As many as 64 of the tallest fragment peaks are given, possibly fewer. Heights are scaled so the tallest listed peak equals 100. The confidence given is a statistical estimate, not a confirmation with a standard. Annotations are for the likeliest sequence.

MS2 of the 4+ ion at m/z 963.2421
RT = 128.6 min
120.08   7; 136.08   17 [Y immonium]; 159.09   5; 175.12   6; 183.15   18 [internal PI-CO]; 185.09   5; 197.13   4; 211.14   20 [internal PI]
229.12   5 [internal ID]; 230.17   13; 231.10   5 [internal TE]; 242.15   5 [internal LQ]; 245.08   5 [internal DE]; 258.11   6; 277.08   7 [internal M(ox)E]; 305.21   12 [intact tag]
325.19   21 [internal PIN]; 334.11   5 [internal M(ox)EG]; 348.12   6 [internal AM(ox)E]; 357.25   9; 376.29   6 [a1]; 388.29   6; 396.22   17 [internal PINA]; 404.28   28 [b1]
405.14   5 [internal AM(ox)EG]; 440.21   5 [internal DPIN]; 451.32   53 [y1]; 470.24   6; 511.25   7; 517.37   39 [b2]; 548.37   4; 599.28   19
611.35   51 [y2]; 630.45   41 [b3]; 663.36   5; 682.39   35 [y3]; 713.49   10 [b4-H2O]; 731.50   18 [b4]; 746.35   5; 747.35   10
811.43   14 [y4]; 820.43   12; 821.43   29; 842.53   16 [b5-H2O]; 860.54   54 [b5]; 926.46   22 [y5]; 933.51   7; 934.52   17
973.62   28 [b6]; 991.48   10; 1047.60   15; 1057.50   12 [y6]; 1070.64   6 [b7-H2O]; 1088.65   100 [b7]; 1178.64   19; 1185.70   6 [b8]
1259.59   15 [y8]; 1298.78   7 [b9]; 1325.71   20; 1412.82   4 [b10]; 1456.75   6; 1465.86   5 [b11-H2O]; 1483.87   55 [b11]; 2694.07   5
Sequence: (tmtpro)-VIITEIDPINALQAAM(ox)EGYEVTTMDEAC(cam)K(tmtpro) [confident, 99%]
Molecular formula: C154[13C]14H275N35[15N]4O56S3
Calculated monoisotopic mass: 3848.9383 Da
Error: +0.3 ppm
Share of listed intensity explained: 75%
Observed mass: 3848.939 Da

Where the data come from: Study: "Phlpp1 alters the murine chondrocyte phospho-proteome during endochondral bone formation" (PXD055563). This one is from Mus musculus. Experimental condition: material: chondrocytes; extract: total protein (unenriched); fraction: 03. The protease used was trypsin. Source instrument: Orbitrap Fusion Lumos.